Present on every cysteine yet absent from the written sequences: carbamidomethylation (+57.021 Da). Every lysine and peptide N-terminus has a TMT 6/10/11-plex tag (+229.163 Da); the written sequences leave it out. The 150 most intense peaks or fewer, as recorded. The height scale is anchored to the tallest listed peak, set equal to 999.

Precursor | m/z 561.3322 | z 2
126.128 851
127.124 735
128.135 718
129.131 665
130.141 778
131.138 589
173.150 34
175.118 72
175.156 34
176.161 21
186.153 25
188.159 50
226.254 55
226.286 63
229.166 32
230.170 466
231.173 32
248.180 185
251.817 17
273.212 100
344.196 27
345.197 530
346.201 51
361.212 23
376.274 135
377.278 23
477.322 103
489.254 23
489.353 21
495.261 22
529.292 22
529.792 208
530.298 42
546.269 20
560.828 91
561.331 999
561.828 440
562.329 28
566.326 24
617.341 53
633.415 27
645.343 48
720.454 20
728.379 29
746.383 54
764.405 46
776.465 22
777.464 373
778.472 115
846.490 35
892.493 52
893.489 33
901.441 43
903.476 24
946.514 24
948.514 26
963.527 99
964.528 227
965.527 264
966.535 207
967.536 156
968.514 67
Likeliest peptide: DGSGVTK
Conf.: confident, 99%
Chemical formula: C42[13C]8H86N10[15N]2O16
Mass error: +0.4 ppm
Intensity explained: 76%
Source protein: DNA replication licensing factor MCM6 (MCM6, Q14566)
Location: 605-611
Observed mass: 1120.650 Da
Order not fixed by the main ion series: none
Peak assignments: [(376.274, "y1 +K"), (477.322, "y2 +T"), (633.415, "y4 +GV"), (720.454, "y5 +S"), (777.464, "y6 +G"), (345.197, "b1 +D"), (489.254, "b3 +GS"), (546.269, "b4 +G"), (645.343, "b5 +V"), (746.383, "b6 +T"), (728.379, "b6-H2O"), (617.341, "a5"), (561.331, "prec++"), (230.170, "cleaved tag"), (126.128, "reporter ion"), (127.124, "reporter ion"), (128.135, "reporter ion"), (129.131, "reporter ion"), (130.141, "reporter ion"), (131.138, "reporter ion"), (231.173, "cleaved tag isotope"), (346.201, "b1 isotope"), (377.278, "y1 isotope"), (561.828, "prec++ isotope"), (562.329, "prec++ 2nd isotope"), (778.472, "y6 isotope")]

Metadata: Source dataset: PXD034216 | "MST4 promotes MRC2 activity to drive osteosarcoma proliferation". Species sampled: Homo sapiens. Cleavage enzyme: trypsin. Mass spectrometer: Orbitrap Fusion. Fragmentation method: HCD.